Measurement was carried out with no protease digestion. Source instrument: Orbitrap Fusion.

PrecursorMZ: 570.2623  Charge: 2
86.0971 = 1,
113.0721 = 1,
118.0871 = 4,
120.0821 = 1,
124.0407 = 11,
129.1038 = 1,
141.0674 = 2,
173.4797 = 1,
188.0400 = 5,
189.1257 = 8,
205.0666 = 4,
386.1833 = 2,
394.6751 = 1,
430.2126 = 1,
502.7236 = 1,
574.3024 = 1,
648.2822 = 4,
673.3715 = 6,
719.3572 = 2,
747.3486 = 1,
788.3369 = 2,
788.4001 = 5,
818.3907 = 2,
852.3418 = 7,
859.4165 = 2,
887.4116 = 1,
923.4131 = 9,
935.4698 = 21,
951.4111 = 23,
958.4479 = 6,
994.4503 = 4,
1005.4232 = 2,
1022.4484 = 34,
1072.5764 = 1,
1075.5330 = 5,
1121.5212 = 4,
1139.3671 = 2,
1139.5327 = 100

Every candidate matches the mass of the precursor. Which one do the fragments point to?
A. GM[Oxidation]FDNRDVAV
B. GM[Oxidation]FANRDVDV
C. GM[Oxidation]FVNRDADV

A: GM[Oxidation]FDNRDVAV.

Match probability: 0.99
Peak annotations: 118.0871 = y1, 120.0821 = imm(F), 141.0674 = b2-CH4SO, 189.1257 = y2, 205.0666 = b2, 386.1833 = int(DNR), 502.7236 = b9-H2O^2, 673.3715 = y6, 788.3369 = b7-CH4SO, 788.4001 = y7, 852.3418 = b7, 887.4116 = b8-CH4SO, 923.4131 = a8, 935.4698 = y8, 951.4111 = b8, 958.4479 = b9-CH4SO, 994.4503 = a9, 1005.4232 = b9-NH3, 1022.4484 = b9, 1139.5327 = parent